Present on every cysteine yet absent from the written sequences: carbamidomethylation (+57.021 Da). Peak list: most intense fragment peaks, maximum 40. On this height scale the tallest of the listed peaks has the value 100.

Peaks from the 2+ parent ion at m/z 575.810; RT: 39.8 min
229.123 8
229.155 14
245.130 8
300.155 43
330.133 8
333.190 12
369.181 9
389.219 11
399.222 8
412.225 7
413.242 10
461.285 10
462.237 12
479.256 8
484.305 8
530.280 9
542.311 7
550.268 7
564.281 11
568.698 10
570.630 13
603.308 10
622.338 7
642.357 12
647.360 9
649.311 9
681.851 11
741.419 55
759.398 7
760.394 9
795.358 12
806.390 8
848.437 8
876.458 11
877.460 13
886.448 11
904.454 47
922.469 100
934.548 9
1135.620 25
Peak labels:
mz,ion
229.16,y2 +PL
603.31,b5
759.40,b7 +VG
922.47,b8 +Y
904.45,b8-H2O
564.28,int PFVGY
Proposed peptide: ETKPFVGYPL 90%
Calculated monoisotopic mass: 1149.6070 Da | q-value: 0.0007 | Stretches of unproven order: E1-F5, V6-G7, P9-L10

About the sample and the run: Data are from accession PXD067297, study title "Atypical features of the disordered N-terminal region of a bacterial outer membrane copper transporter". Origin (species): Caulobacter vibrioides NA1000. Conditions of this sample: strain: NA1000; medium: PYE. Protease used: trypsin. Spectrometer: timsTOF Pro.